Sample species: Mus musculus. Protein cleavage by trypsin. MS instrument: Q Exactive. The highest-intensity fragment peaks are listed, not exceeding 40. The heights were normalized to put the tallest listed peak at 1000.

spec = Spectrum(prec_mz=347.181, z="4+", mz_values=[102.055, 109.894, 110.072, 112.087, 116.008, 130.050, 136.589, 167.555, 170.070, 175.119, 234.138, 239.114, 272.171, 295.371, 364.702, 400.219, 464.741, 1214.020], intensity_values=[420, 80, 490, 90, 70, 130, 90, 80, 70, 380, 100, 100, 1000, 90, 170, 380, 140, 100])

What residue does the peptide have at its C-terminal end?
Arginine (R)

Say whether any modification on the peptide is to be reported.
None.

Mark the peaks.
175.12 -> y1 +R, 272.17 -> y2 +P, 136.59 -> y2 2+, 239.11 -> b2 +HT, 364.70 -> b6 2+, 400.22 -> b7 2+ +A, 464.74 -> b8 2+ +E, 102.06 -> imm. E, 110.07 -> imm. H, 112.09 -> imm. R-NH3

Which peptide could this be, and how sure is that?
HTHRPVAEGEPR
Estimated confidence: 0.99

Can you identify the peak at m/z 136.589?
The signal at m/z 136.589 is annotated y2 2+: the last 2 residues (PR), charge 2+.

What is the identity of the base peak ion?
You are looking at y2 at m/z 272.171, which corresponds to the last 2 residues (PR), charge 1+.